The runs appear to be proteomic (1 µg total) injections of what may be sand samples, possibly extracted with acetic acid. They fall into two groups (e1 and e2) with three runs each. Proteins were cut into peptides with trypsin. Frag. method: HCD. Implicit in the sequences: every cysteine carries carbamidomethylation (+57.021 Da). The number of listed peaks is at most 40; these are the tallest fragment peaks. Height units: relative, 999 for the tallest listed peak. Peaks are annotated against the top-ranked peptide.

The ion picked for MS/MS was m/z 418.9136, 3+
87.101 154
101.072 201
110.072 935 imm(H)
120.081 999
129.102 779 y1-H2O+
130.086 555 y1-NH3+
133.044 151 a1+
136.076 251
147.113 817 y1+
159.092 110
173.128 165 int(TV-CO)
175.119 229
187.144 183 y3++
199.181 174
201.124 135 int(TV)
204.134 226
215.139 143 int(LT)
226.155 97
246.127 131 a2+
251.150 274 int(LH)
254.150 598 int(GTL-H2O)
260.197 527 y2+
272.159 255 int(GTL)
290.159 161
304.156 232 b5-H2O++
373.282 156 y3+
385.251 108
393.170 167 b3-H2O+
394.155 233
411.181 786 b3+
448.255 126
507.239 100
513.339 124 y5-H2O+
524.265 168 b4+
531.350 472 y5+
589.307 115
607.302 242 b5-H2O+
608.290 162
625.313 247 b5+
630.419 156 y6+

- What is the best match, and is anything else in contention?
  CLHLTVGTLLK
Reliability: very high
Not ruled out: none close